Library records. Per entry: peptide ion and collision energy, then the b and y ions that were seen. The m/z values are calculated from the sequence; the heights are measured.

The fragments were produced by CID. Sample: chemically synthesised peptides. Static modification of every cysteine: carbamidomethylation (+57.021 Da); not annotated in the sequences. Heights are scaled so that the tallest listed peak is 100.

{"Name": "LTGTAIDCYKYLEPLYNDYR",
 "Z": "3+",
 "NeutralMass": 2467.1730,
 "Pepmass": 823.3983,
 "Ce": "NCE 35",
 "peak_mz": [940.452,764.871,470.730,1127.528,1069.495,338.182,730.315,1012.975,956.433,1528.735,700.350,1048.493,1066.006,567.252,869.940,557.329,951.471,843.400,444.245,535.251,995.450,1099.017,1399.693,643.808,672.356,737.372,453.209,898.919,1008.493,1182.579,1286.609,373.208,673.325,1123.545,1178.052,1345.642],
 "int": [100,42,28,25,24,22,21,17,15,15,13,13,12,10,9,7,7,6,5,5,5,5,5,4,4,4,3,3,3,3,3,2,2,2,2,2],
 "ion": ["y7","b13(2+)","y7(2+)","y18(2+)","y8","y2","y5","y15(2+)","y14(2+)","b13","b12(2+)","y16(2+)","b18(2+)","y4","b15(2+)","b6","b16(2+)","y6","b5","y8(2+)","b9","y17(2+)","b12","b11(2+)","b7","y11(2+)","y3","y13(2+)","b17(2+)","y9","b11","b4","y10(2+)","b10","y19(2+)","y10"]}

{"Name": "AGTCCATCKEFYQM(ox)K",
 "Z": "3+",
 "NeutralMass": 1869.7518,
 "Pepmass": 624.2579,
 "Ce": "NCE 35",
 "peak_mz": [821.330,741.315,575.257,570.218,585.270,732.339,661.299,871.854,900.365,861.381,495.242,422.207,862.830,789.313,643.752,294.148,390.144,550.175,725.283,230.114,366.673,625.781,882.290,989.476,293.139,431.194,505.696,722.260,1010.385],
 "int": [100,83,81,48,42,39,35,33,19,16,14,13,13,10,7,6,6,6,6,4,3,3,3,3,1,1,1,1,1],
 "ion": ["y12(2+)","y11(2+)","y8(2+)","b10(2+)","y4","y5","y10(2+)","y13(2+)","y14(2+)","y6","y7(2+)","y3","b14(2+)","b13(2+)","b11(2+)","y2","b4","b5","b12(2+)","b3","y5(2+)","y9(2+)","b8","y7","y4(2+)","y6(2+)","b9(2+)","b7","b9"]}

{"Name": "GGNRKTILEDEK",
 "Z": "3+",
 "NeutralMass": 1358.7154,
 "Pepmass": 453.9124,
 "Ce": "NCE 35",
 "peak_mz": [542.791,276.155,513.289,633.309,420.756,364.214,520.225,607.312,307.672,391.182,424.224,623.344,746.393,147.113,373.700,385.194,485.277,566.322,614.337,727.421],
 "int": [100,30,13,11,7,6,6,5,4,4,3,3,3,2,2,2,2,2,2,2],
 "ion": ["b10(2+)","y2","b5","y5","b8(2+)","b7(2+)","y4","b11(2+)","b6(2+)","y3","y7(2+)","y10(2+)","y6","y1","y6(2+)","b4","b9(2+)","y9(2+)","b6","b7"]}

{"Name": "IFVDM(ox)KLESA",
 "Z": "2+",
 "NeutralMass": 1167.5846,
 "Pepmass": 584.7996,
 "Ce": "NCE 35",
 "peak_mz": [908.439,540.276,992.512,809.371,261.160,528.258,454.723,863.470,496.760,694.344,360.228,475.255,177.087,547.309,622.291,1055.508,419.214,750.385,306.130],
 "int": [100,54,51,49,42,22,21,17,16,16,10,10,8,7,7,6,5,5,3],
 "ion": ["y8","b9(2+)","b8","y7","b2","y9(2+)","y8(2+)","b7","b8(2+)","y6","b3","b4","y2","y5","b5","y9","y4","b6","y3"]}

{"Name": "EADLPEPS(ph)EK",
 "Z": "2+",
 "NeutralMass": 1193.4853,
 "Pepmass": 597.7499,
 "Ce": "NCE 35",
 "peak_mz": [766.302,540.207,383.655,429.198,316.114,497.710,669.249,655.293,994.413,443.154,879.386,440.197,533.229,201.087,526.251,1048.387],
 "int": [100,50,29,10,7,6,6,5,5,4,4,3,3,2,2,2],
 "ion": ["y6","y4","y6(2+)","b4","b3","y8(2+)","y5","b6","y8","y3","y7","y7(2+)","y9(2+)","b2","b5","b9"]}